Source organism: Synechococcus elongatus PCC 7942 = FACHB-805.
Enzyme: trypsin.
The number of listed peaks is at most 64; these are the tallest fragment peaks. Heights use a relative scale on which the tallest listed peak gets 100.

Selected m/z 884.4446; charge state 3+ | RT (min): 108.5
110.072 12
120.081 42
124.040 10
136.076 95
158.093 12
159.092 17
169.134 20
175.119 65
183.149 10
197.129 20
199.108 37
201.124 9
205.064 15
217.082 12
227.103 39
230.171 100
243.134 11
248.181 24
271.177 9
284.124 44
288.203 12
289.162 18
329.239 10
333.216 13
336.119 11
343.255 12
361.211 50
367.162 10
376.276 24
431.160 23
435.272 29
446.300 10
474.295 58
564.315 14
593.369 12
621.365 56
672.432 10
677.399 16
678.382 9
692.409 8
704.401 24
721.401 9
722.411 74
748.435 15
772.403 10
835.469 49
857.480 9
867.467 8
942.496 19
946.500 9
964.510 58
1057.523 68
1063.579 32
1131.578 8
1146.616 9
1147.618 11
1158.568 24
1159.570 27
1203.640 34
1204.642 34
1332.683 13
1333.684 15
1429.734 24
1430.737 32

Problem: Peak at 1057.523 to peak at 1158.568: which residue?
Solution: Measured gap 101.045 versus residue mass 101.048: a match to threonine (T).

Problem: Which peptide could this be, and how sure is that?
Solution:
1) (+229.16)-MLFTYGDTPEGM(+15.99)VESALEFLR 0.90

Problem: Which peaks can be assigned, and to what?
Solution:
ion	m/z
imm. F	120.081
imm. Y	136.076
y1-NH3	158.093
y1	175.119
internal-TP	199.108
internal-GM(+15.99)	205.064
internal-DT	217.082
internal-PE	227.103
intact tag	230.171
internal-LE	243.134
y2-NH3	271.177
internal-PEG	284.124
y2	288.203
a1	333.216
internal-YGD	336.119
b1	361.211
internal-PEGM(+15.99)	431.160
y3	435.272
a2	446.300
b2	474.295
y4	564.315
a3	593.369
b3	621.365
y5	677.399
b4-H2O	704.401
b4	722.411
y6	748.435
y7	835.469
b5-H2O	867.467
b6	942.496
y8-H2O	946.500
y8	964.510
b7	1057.523
y9	1063.579
y10-CH4SO	1146.616
y10-CH4SO isotope	1147.618
b8	1158.568
b8 isotope	1159.570
y11-CH4SO	1203.640
y11-CH4SO isotope	1204.642
y12-CH4SO	1332.683
y12-CH4SO isotope	1333.684
y13-CH4SO	1429.734
y13-CH4SO isotope	1430.737

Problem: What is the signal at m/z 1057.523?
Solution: m/z 1057.523 is due to b7, that is, the first 7 residues (MLFTYGD), charge 1+.

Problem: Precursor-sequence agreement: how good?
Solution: Theoretical m/z = 884.4360, thus error = +9.7 ppm.

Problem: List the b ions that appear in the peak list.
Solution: b1, b2, b3, b4, b6, b7 and b8.